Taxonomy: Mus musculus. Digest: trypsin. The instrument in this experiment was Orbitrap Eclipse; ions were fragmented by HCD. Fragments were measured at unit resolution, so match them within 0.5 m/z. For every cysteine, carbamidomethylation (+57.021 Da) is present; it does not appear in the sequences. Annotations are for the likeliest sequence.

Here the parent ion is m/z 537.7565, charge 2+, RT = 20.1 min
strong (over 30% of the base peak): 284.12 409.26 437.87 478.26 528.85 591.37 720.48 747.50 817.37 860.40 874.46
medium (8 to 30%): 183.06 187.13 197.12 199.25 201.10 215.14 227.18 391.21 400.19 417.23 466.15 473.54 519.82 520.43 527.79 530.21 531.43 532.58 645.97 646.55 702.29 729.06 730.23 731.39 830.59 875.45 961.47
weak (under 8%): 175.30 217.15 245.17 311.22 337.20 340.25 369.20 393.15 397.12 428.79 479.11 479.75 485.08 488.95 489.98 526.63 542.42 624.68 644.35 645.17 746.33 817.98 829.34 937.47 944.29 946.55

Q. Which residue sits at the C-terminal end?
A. R, arginine.

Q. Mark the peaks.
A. 391.21 y3; 478.26 y4; 591.37 y5; 720.48 y6; 817.37 y7; 409.26 y7(2+); 874.46 y8; 437.87 y8(2+); 473.54 y9(2+); 201.10 b2; 428.79 y8-18(2+); 183.06 b2-18; 337.20 b4-18; 466.15 b5-18; 528.85 parent-18(2+); 479.11 y4 M+1; 875.45 y8 M+1

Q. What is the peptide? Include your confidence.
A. {"EAGPELSSER": "very strong"}

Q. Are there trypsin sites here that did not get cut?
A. Zero missed sites.

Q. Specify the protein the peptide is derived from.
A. Rho guanine nucleotide exchange factor 40 (Arhgef40, Q3UPH7), residues 1222 to 1231.